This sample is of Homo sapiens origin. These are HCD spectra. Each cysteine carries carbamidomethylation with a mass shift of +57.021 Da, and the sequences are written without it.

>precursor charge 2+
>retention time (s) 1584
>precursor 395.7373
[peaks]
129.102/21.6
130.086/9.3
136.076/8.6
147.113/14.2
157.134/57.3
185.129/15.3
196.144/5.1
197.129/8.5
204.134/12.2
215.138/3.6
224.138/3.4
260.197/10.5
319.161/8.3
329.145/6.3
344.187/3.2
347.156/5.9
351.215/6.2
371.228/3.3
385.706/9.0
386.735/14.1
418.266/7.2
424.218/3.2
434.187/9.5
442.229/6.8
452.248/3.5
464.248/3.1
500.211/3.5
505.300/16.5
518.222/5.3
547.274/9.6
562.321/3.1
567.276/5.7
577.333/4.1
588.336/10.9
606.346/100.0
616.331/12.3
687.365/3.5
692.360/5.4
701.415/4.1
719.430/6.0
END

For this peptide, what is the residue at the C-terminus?
Residue: lysine (K).

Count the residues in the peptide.
The peptide is 8 residues long.

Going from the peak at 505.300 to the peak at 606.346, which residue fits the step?
The residue mass of threonine (T) is 101.048, which matches the gap of 101.046.

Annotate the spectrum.
147.113 y_1 +K, 260.197 y_2 +I, 418.266 y_4 +GT, 505.300 y_5 +S, 606.346 y_6 +T, 719.430 y_7 +L, 185.129 b_2 +AL, 129.102 y_1-H2O, 130.086 y_1-NH3, 588.336 y_6-H2O, 701.415 y_7-H2O, 351.215 y_7-H2O++, 157.134 a_2, 386.735 p-H2O++, 197.129 LT-H2O internal, 215.138 LT internal, 347.156 TSGT internal

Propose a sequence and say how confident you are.
1) ALTSGTIK 99%

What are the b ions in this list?
b2.

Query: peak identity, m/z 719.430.
Peak at m/z 719.430, assigned y_7: the last 7 residues (LTSGTIK), charge 1+.

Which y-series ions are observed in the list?
y1, y2, y4, y5, y6 and y7.